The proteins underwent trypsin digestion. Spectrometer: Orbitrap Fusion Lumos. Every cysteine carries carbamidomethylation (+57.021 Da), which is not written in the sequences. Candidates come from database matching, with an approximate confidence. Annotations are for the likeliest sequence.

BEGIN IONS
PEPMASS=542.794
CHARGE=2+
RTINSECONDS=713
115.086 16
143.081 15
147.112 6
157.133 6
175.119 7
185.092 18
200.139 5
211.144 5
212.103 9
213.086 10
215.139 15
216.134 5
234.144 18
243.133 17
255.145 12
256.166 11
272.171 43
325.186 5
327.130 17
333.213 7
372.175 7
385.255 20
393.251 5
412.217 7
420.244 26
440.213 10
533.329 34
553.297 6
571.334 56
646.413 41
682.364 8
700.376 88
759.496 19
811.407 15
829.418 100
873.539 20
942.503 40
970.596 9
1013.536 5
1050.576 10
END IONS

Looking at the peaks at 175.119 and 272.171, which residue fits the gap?
A gap of 97.052 fits proline (P), residue mass 97.053.

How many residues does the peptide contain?
It has 9 residues.

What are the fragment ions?
- 175.119: y1
- 272.171: y2
- 385.255: y3
- 571.334: y4
- 700.376: y5
- 829.418: y6
- 942.503: y7
- 1013.536: y8
- 143.081: b2
- 256.166: b3
- 255.145: y2-NH3
- 682.364: y5-H2O
- 811.407: y6-H2O
- 115.086: a2
- 211.144: internal LP
- 215.139: internal LE-CO
- 243.133: internal LE
- 372.175: internal LEE

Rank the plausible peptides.
AALEEWLPR [near certain]

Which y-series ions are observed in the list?
y1, y2, y3, y4, y5, y6, y7 and y8.